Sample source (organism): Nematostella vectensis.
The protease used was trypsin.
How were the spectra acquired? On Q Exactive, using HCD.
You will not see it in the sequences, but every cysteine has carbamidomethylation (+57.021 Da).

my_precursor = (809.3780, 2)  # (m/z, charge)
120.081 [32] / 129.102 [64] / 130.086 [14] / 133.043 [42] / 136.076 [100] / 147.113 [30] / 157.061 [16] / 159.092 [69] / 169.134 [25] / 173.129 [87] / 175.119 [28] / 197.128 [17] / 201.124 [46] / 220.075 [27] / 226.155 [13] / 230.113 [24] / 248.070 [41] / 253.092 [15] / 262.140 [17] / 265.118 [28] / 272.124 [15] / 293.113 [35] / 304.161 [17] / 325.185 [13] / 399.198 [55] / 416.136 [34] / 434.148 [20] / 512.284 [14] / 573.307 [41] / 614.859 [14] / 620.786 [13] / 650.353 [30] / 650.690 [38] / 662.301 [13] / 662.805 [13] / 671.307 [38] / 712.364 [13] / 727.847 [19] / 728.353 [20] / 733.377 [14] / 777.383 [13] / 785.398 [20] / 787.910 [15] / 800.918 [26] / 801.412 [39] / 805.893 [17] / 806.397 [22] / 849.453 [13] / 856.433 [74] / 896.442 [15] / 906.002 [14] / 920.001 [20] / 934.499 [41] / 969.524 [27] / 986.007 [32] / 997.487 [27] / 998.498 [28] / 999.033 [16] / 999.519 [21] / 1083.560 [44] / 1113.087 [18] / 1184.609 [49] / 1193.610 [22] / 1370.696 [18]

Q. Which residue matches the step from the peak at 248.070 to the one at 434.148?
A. Observed 186.078, residue mass 186.079, matched to tryptophan (W).

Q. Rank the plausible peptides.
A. CSWTNIACLLHDK
Confidence in the match: 99%
Lower-ranked matches: nothing close

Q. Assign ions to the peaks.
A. 147.113 -> y1; 262.140 -> y2; 399.198 -> y3; 512.284 -> y4; 785.398 -> y6; 856.433 -> y7; 969.524 -> y8; 1083.560 -> y9; 1184.609 -> y10; 1370.696 -> y11; 248.070 -> b2; 434.148 -> b3; 129.102 -> y1-H2O; 130.086 -> y1-NH3; 416.136 -> b3-H2O; 133.043 -> a1; 220.075 -> a2; 159.092 -> W immonium